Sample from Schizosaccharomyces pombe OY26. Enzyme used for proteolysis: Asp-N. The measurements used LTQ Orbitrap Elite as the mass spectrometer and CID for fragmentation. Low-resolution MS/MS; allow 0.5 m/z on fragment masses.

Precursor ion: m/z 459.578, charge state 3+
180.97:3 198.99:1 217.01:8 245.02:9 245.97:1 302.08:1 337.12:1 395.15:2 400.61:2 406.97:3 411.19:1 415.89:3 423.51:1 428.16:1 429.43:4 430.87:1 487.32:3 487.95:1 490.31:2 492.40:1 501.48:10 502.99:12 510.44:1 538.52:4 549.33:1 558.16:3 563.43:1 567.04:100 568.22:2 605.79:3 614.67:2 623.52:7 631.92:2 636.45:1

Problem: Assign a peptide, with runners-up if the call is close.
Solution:
- DEGAFYAKHLIL - 99%

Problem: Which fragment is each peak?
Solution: a2 = 217.01, b2 or y2 = 245.02, y7^2 = 429.43, b9-H2O^2 = 501.48, y8^2 = 502.99, y9^2 = 538.52, y10^2 or b10^2 = 567.04

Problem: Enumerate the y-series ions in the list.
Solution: y7, y8 and y9.

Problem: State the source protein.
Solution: Homoaconitase, mitochondrial (lys2, Q9UT74), residues 327 to 338.

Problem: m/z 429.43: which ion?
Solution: m/z: 429.43 | Ion: y7^2 | Description: the last 7 residues (YAKHLIL), charge 2+